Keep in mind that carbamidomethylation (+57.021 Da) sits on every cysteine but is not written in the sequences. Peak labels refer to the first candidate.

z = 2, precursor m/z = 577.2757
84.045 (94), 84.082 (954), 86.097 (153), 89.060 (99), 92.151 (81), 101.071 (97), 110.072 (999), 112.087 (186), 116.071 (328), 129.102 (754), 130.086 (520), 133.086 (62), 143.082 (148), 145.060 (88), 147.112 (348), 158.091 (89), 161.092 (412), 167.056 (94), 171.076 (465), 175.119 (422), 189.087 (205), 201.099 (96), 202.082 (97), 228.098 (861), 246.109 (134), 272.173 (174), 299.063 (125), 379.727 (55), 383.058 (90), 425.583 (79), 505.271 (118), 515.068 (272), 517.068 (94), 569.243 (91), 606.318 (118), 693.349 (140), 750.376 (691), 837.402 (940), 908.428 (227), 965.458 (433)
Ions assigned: 175.119 -> y1, 505.271 -> y5, 606.318 -> y6, 693.349 -> y7, 750.376 -> y8, 837.402 -> y9, 908.428 -> y10, 965.458 -> y11, 189.087 -> b2, 246.109 -> b3, 158.091 -> y1-NH3, 171.076 -> b2-H2O, 228.098 -> b3-H2O, 161.092 -> a2, 145.060 -> internal SG, 112.087 -> immonium R-NH3
Ranked matches:
1. STGASGSTSGSVR (99%)
Mods: none | Molecular formula: C43H76N16O21 | Theoretical neutral mass: 1152.5371 Da | Explained intensity: 48% | Backbone bonds with an ion: 8 of 12 | Protein match: E3 ubiquitin-protein ligase ATL6 (ATL6, Q8RXX9) | Location: 383-395 | Taxon: Arabidopsis thaliana | Measured neutral mass: 1152.537 Da

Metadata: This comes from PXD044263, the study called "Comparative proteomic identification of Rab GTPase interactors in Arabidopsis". Sample from Arabidopsis thaliana. Conditions of this sample: strain: Col-0; material: roots; treatment: naphthyl acetic acid; dose: 5 µM; time: 3 days after treatment (17 days growth); medium: 0.3x Murashige and Skoog, 1% sucrose, liquid; extract: anti-GFP co-immunoprecipitation of crosslinked microsomes. Protease: trypsin. Data acquired on Q Exactive.